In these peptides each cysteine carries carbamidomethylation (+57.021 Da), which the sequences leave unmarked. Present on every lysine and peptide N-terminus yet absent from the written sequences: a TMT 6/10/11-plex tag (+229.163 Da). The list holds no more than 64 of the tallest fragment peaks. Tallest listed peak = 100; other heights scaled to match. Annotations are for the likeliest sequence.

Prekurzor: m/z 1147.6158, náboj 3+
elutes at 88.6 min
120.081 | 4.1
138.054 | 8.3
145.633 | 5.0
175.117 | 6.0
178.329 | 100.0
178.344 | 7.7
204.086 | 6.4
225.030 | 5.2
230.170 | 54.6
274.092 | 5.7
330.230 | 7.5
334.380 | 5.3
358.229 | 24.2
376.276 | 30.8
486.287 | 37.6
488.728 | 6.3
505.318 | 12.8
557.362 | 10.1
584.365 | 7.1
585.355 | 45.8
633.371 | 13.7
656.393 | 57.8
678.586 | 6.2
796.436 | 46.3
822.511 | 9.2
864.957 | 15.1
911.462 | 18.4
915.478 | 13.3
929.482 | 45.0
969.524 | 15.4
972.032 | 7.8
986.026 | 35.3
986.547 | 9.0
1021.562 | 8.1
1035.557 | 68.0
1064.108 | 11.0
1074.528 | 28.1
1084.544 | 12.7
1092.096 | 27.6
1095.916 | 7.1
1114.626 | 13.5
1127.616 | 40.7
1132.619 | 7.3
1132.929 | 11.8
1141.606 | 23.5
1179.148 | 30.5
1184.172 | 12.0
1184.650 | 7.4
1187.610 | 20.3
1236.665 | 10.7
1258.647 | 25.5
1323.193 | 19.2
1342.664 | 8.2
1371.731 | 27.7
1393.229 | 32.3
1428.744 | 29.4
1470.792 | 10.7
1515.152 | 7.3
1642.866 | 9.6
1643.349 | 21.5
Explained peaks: y1 +K 376.276, y2 +E 505.318, y3 +Q 633.371, y4 +Y 796.436, y5 +D 911.462, y6 +Y 1074.528, y7 +L 1187.610, y8 +A 1258.647, y9 +L 1371.731, y10 +V 1470.792, y14++ 1064.108, y15++ +T 1114.626, y16++ +E 1179.148, y17++ +D 1236.665, y20++ +PTD 1393.229, y21++ +A 1428.744, b1 +Q 358.229, b2 +Q 486.287, b3 +V 585.355, b4 +A 656.393, b7 +PTD 969.524, b8 +D 1084.544, b12++ 864.957, b13++ +E 929.482, b14++ +L 986.026, b15++ +V 1035.557, b16++ +L 1092.096, b17++ +A 1127.616, b18++ +L 1184.172, b20++ +YD 1323.193, a1 330.230, a3 557.362, prec-H2O+++ 1141.606, tag ion 230.170
Candidates: {"QQVAPTDDETGKELVLALYDYQEK": 0.99}
Monoisotopic mass: 3439.8331 Da; Precursor mass error: -2.2 ppm; Intensity explained: 75%; Bond coverage: 20 of 23; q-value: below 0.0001; Neutral mass: 3439.826 Da; Residues whose order the peaks leave open: P5-D7, G11-K12

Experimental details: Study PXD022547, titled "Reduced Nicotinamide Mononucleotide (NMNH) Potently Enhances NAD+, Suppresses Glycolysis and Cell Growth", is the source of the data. Sample origin: Homo sapiens. Conditions of this sample: material: cultured cells. Protease used: trypsin. Instrument: Orbitrap Fusion Lumos (fragmentation by HCD).